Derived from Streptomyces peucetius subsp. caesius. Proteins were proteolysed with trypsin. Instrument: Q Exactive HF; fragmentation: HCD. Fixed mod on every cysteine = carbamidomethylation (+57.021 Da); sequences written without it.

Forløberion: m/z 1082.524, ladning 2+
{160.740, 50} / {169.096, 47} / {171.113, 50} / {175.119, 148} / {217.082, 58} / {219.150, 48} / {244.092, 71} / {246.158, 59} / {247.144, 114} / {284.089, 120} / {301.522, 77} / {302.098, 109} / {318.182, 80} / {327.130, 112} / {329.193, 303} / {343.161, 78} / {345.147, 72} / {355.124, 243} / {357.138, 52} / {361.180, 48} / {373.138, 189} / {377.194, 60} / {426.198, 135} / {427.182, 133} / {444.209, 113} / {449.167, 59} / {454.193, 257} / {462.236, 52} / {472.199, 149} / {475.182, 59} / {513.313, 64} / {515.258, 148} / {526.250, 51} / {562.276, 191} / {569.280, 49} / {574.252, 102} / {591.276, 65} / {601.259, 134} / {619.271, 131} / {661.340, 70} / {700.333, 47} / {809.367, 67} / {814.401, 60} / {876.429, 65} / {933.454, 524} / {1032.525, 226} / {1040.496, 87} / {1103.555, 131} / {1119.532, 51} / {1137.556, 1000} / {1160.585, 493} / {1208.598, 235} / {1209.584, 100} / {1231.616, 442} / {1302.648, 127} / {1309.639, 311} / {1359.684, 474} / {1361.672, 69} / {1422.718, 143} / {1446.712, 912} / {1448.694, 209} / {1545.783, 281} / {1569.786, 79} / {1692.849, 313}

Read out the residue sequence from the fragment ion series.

A neutral mass of 2163.033 Da follows from the precursor at m/z 1082.524 with charge 2+.

In the y series, reading runs from the C-terminus and begins at water plus a proton (19.018):
y1 175.119: +156.101 = R
y2 246.158: +71.039 = A
y3 377.194: +131.036 = M
y5 562.276: +185.082 = a gap consistent with A + N, or G + Q
y6 661.340: +99.064 = V
y8 876.429: +215.089 = a gap consistent with N + T, or Q + S
y9 933.454: +57.025 = G
y10 1032.525: +99.071 = V
y11 1103.555: +71.030 = A
y12 1160.585: +57.030 = G
y14 1302.648: +142.063 = a gap consistent with A + A
y15 1359.684: +57.036 = G
y16 1446.712: +87.028 = S
y17 1545.783: +99.071 = V
y18 1692.849: +147.066 = F
Last y ion to MH+: 471.19 = a gap, left open

b ladder, read from the N-terminal end, beginning with a proton (1.007):
b? 302.098: +301.091 = a gap consistent with D + W
b? 373.138: +71.040 = A
b? 472.199: +99.061 = V
b? 619.271: +147.072 = F

These singly charged ions give only part of the sequence: (301.091 Da)AVFVSG(142.063 Da)GAVG(215.089 Da)V(185.082 Da)MAR.

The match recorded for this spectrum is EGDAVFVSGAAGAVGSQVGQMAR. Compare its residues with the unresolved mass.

EGD weighs 301.091, for the gap of 301.091.
AA weighs 142.074, for the gap of 142.063.
SQ weighs 215.091, for the gap of 215.089.
GQ weighs 185.080, for the gap of 185.082.
The peptide's calculated mass is 2163.038 Da.

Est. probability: 99%
Ions assigned: internal-AV = 171.11; y1 = 175.12; internal-VF-CO = 219.15; internal-GDA = 244.09; y2 = 246.16; internal-VF = 247.14; b3-H2O = 284.09; b3 = 302.10; internal-AVF = 318.18; internal-GDAV = 343.16; b4-H2O = 355.12; b4 = 373.14; y3 = 377.19; a5 = 444.21; b5-H2O = 454.19; b5 = 472.20; y5 = 562.28; a6 = 591.28; b6-H2O = 601.26; b6 = 619.27; y6 = 661.34; b7-H2O = 700.33; y8 = 876.43; y9 = 933.45; y10 = 1032.53; y11 = 1103.56; y12 = 1160.59; b14 = 1231.62; y14 = 1302.65; y15 = 1359.68; y16 = 1446.71; y17 = 1545.78; y18 = 1692.85